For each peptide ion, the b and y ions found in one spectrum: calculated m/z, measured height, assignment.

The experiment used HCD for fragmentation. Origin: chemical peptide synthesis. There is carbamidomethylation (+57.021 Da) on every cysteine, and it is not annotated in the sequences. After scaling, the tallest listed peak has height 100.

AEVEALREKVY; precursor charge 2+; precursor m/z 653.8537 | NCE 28
182.081; 8 y1 | 201.087; 49 b2 | 281.150; 16 y2 | 300.155; 16 b3 | 409.245; 3 y3
429.198; 7 b4 | 439.758; 2 y7 2+ | 500.235; 5 b5 | 504.280; 6 y8 2+ | 513.783; 15 b9 2+
538.287; 2 y4 | 553.814; 36 y9 2+ | 563.317; 100 b10 2+ | 613.319; 2 b6 | 618.335; 8 y10 2+
694.388; 8 y5 | 769.420; 6 b7 | 807.472; 10 y6 | 878.509; 19 y7 | 898.463; 7 b8
1007.552; 26 y8 | 1026.558; 26 b9 | 1106.620; 16 y9 | 1125.626; 2 b10 | 1235.663; 1 y10

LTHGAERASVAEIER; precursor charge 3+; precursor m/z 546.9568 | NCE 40
175.119; 34 y1 | 205.113; 1 b4 2+ | 215.139; 5 b2 | 304.162; 4 y2 | 309.166; 1 y5 2+
352.198; 2 b3 | 358.701; 1 y6 2+ | 383.204; 1 b7 2+ | 417.246; 13 y3 | 418.722; 1 b8 2+
462.238; 1 b9 2+ | 480.257; 1 b5 | 511.773; 1 b10 2+ | 515.786; 8 y9 2+ | 546.288; 6 y4
547.291; 3 b11 2+ | 580.307; 3 y10 2+ | 609.299; 1 b6 | 611.812; 1 b12 2+ | 615.826; 11 y11 2+
617.325; 14 y5 | 644.336; 100 y12 2+ | 712.866; 21 y13 2+ | 716.394; 4 y6 | 763.390; 6 y14 2+
803.426; 6 y7 | 874.463; 8 y8 | 1093.575; 1 b11 | 1222.617; 1 b12

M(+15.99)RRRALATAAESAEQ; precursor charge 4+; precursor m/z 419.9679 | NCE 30
147.076; 100 y1 | 276.119; 3 y2 | 324.855; 2 b8 3+ | 348.535; 10 b9 3+ | 372.214; 23 b10 3+
415.228; 36 b11 3+ | 444.238; 34 b12 3+ | 458.576; 1 y13 3+ | 467.918; 1 b13 3+ | 510.932; 3 b14 3+
522.298; 36 b9 2+ | 557.817; 52 b10 2+ | 616.346; 12 b4 | 622.338; 58 b11 2+ | 665.854; 18 b12 2+
687.360; 17 y13 2+ | 687.383; 17 b5 | 701.373; 28 b13 2+

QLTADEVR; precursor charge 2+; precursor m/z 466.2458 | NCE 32
175.119; 20 y1 | 242.150; 7 b2 | 274.187; 35 y2 | 343.198; 2 b3 | 345.674; 3 y6 2+
403.230; 28 y3 | 518.257; 51 y4 | 589.294; 46 y5 | 690.342; 100 y6 | 757.373; 1 b7
803.426; 11 y7

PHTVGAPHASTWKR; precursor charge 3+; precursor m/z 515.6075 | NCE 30
175.119; 40 y1 | 235.119; 100 b2 | 399.206; 21 b8 2+ | 443.238; 8 y7 2+ | 489.293; 9 y3
491.764; 58 y8 2+ | 492.257; 22 b5 | 555.794; 26 y10 2+ | 563.294; 8 b6 | 590.341; 8 y4
605.328; 24 y11 2+ | 655.852; 85 y12 2+ | 660.346; 8 b7 | 677.373; 37 y5 | 724.381; 10 y13 2+
748.410; 55 y6 | 885.469; 12 y7 | 982.522; 28 y8

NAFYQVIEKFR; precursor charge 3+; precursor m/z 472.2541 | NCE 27
175.119; 4 y1 | 186.087; 21 b2 | 225.645; 1 y3 2+ | 290.166; 1 y4 2+ | 322.187; 6 y2
333.156; 10 b3 | 346.708; 5 y5 2+ | 396.242; 8 y6 2+ | 450.282; 11 y3 | 460.272; 28 y7 2+
541.803; 100 y8 2+ | 547.287; 1 b9 2+ | 579.325; 26 y4 | 615.338; 97 y9 2+ | 620.822; 2 b10 2+
650.856; 24 y10 2+ | 692.409; 33 y5 | 791.477; 37 y6 | 919.536; 17 y7 | 1082.599; 2 y8
1093.568; 1 b9

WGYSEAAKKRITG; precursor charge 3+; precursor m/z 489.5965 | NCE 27
244.108; 4 b2 | 351.735; 2 y6 2+ | 387.253; 2 y7 2+ | 422.772; 8 y8 2+ | 446.272; 2 y4
487.293; 2 y9 2+ | 530.809; 23 y10 2+ | 574.367; 5 y5 | 612.341; 25 y11 2+ | 640.852; 100 y12 2+
645.851; 1 b11 2+ | 702.462; 3 y6 | 773.499; 1 y7 | 844.536; 1 y8 | 1060.611; 1 y10

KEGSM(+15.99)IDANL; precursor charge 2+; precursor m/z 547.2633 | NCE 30
132.102; 80 y1 | 246.145; 65 y2 | 258.145; 7 b2 | 275.121; 9 b5 2+ | 315.166; 9 b3
317.182; 9 y3 | 331.663; 9 b6 2+ | 389.176; 81 b7 2+ | 402.198; 12 b4 | 424.695; 30 b8 2+
432.209; 7 y4 | 481.716; 11 b9 2+ | 545.293; 2 y5 | 549.234; 71 b5 | 662.318; 77 b6
777.345; 100 b7 | 848.382; 95 b8 | 962.425; 81 b9

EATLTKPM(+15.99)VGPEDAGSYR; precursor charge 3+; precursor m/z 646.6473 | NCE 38
175.119; 22 y1 | 201.087; 21 b2 | 302.135; 6 b3 | 338.182; 5 y2 | 425.214; 6 y3
447.701; 13 y8 2+ | 482.236; 38 y4 | 525.746; 2 y10 2+ | 553.273; 100 y5 | 599.264; 2 y11 2+
647.790; 24 y12 2+ | 668.300; 58 y6 | 711.838; 12 y13 2+ | 762.362; 2 y14 2+ | 797.342; 32 y7
818.904; 2 y15 2+ | 894.395; 76 y8 | 951.417; 73 y9 | 1050.485; 33 y10 | 1197.521; 5 y11
1294.573; 14 y12

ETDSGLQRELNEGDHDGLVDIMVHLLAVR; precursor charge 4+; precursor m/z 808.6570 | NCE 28
175.119; 29 y1 | 231.098; 9 b2 | 274.187; 6 y2 | 345.224; 20 y3 | 354.729; 89 y6 2+
404.264; 27 y7 2+ | 458.309; 70 y4 | 469.784; 16 y8 2+ | 526.326; 71 y9 2+ | 563.315; 30 y15 3+
571.393; 86 y5 | 583.839; 5 y10 2+ | 620.665; 16 y17 3+ | 701.693; 6 y19 3+ | 708.452; 100 y6
718.426; 18 y13 2+ | 739.388; 9 y20 3+ | 775.940; 18 y14 2+ | 807.520; 53 y7 | 841.374; 8 b15 2+
844.469; 23 y15 2+ | 887.745; 26 b24 3+ | 898.888; 19 b16 2+ | 925.440; 19 b25 3+ | 930.493; 17 y17 2+
933.824; 9 y25 3+ | 938.560; 20 y8 | 983.940; 17 b18 2+ | 1001.177; 9 y27 3+ | 1033.475; 15 b19 2+
1052.036; 9 y19 2+ | 1090.988; 91 b20 2+ | 1129.548; 12 b10 | 1147.530; 45 b21 2+ | 1166.671; 10 y10
1213.050; 44 b22 2+ | 1262.585; 33 b23 2+ | 1372.634; 8 b12 | 1544.682; 6 b14

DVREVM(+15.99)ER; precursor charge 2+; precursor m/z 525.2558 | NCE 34
175.119; 28 y1 | 215.103; 2 b2 | 304.162; 2 y2 | 371.204; 2 b3 | 451.197; 1 y3
467.742; 100 y7 2+ | 550.265; 2 y4 | 599.315; 2 b5 | 679.308; 2 y5 | 875.393; 2 b7

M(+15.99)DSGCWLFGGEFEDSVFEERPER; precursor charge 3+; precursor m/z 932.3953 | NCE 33
175.119; 37 y1 | 263.070; 51 b2 | 350.102; 18 b3 | 407.123; 12 b4 | 557.315; 15 y4
574.788; 45 y9 2+ | 632.302; 17 y10 2+ | 686.358; 14 y5 | 770.357; 20 y12 2+ | 891.900; 55 y15 2+
965.434; 100 y16 2+ | 1021.976; 65 y17 2+ | 1115.016; 23 y18 2+ | 1148.569; 17 y9 | 1223.542; 19 y20 2+
1267.058; 17 y21 2+

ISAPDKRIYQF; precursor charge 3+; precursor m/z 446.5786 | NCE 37
166.086; 67 y1 | 201.123; 19 b2 | 294.145; 9 y2 | 427.748; 14 y6 2+ | 485.261; 7 y7 2+
533.788; 61 y8 2+ | 569.306; 9 y9 2+ | 612.822; 8 y10 2+ | 726.393; 18 y5 | 854.488; 100 y6
969.515; 66 y7 | 1066.568; 79 y8

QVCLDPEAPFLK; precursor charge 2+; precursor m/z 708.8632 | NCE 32
147.113; 9 y1 | 228.134; 16 b2 | 260.197; 12 y2 | 388.165; 10 b3 | 401.229; 6 y7 2+
407.265; 4 y3 | 458.742; 1 y8 2+ | 501.249; 1 b4 | 504.318; 63 y4 | 575.355; 26 y5
595.300; 3 y10 2+ | 616.276; 2 b5 | 644.834; 1 y11 2+ | 704.398; 4 y6 | 801.451; 100 y7
913.408; 2 b8 | 916.477; 27 y8 | 1029.562; 12 y9 | 1189.592; 24 y10 | 1288.661; 2 y11